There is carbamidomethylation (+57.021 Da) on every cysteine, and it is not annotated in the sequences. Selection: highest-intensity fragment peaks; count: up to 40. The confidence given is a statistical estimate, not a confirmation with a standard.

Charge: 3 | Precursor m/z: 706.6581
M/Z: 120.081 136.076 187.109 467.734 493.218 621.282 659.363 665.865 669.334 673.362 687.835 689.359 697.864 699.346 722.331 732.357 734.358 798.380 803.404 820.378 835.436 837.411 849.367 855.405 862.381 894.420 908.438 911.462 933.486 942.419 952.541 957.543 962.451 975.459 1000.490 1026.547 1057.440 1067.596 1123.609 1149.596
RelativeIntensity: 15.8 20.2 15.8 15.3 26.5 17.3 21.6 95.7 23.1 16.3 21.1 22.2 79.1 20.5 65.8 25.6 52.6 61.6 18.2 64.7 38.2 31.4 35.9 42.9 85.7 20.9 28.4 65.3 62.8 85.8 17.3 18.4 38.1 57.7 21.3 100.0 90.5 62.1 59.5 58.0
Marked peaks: y(3) = 493.22, y(4) = 621.28, y(5) = 722.33, y(7) = 942.42, y(8) = 1057.44, b(6) = 849.37, b(7) = 962.45, F immonium = 120.08, Y immonium = 136.08
Leading candidate: IYFQHCLVDGYTQCWK - highly likely
Calculated mass: 2116.9499 Da
Mass error: +1.2 ppm
Explained intensity: 23%
Bonds covered: 7 of 15
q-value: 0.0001
From protein: RNA recognition motif-containing protein (BN1205_030660, B9QN43)
Location: 229-244
Stretches of unproven order: I1-C6, G10-Y11, C14-K16

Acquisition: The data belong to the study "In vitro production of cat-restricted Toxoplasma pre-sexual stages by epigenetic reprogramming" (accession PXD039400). The study covers Homo sapiens and Toxoplasma gondii RH. Recorded for this sample: strain: RH AP2XII-1 mAID / AP2XI-2 mAID; material: infected human foreskin fibroblast cells; genotype: AP2XII-1 and AP2XI-2 conditional double knockdown (auxin-inducible degron); treatment: indole-3-acetic acid (AP2 depletion); time: 48 h; medium: DMEM with 10% fetal bovine serum. Protein cleavage by trypsin. Spectra were acquired on Q Exactive HF.